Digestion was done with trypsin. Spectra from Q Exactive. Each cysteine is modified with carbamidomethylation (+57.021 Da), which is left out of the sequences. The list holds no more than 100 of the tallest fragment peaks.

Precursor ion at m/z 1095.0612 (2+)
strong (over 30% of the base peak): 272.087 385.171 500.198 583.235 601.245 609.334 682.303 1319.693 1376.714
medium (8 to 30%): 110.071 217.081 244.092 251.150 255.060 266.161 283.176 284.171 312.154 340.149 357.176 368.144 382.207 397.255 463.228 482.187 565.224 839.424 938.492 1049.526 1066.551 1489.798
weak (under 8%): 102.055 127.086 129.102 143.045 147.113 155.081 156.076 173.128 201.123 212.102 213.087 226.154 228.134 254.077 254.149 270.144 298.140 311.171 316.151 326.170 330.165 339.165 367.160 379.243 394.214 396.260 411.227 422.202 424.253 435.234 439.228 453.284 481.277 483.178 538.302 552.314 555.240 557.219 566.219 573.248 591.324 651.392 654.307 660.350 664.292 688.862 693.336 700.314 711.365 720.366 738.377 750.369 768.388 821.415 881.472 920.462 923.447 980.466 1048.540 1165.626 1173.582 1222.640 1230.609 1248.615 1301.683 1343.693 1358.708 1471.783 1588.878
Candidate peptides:
#1 (fo)-NELDTVLGPGVQVTEPDLHK	45%
#2 (fo)-NEIDTVLGPGVQVTEPDLHK	45%
Leucine and isoleucine cannot be told apart here.
Matched peaks (first sequence):
E immonium	102.055
H immonium	110.071
internal GP-CO	127.086
y1-H2O+	129.102
b1+	143.045
y1+	147.113
internal GP	155.081
internal TV-CO	173.128
internal TV	201.123
internal GPG	212.102
internal PD	213.087
internal DT	217.081
internal VQ	228.134
a2+	244.092
internal LH	251.150
b2-H2O+	254.077
internal PGV	254.149
b2-NH3+	255.060
y2-H2O+	266.161
b2+	272.087
y2+	284.171
internal DTV-H2O	298.140
internal GPGV	311.171
internal LDT-H2O	312.154
internal DTV	316.151
internal PDL	326.170
internal LDT	330.165
a3+	357.176
b3-H2O+	367.160
b3-NH3+	368.144
y3-H2O+	379.243
internal PGVQ	382.207
b3+	385.171
y3+	397.255
internal PDLH	463.228
internal PGVQV	481.277
b4-H2O+	482.187
b4+	500.198
a5+	573.248
b5-H2O+	583.235
y5-H2O+	591.324
b5+	601.245
y5+	609.334
y12++	660.350
b6-H2O+	682.303
y13++	688.862
b6+	700.314
y6-H2O+	720.366
y6+	738.377
y7-H2O+	821.415
y7+	839.424
y8+	938.492
y9-H2O+	1048.540
y9-NH3+	1049.526
y9+	1066.551
y10+	1165.626
y11+	1222.640
y12-H2O+	1301.683
y12+	1319.693
y13-H2O+	1358.708
y13+	1376.714
y14-H2O+	1471.783
y14+	1489.798
y15+	1588.878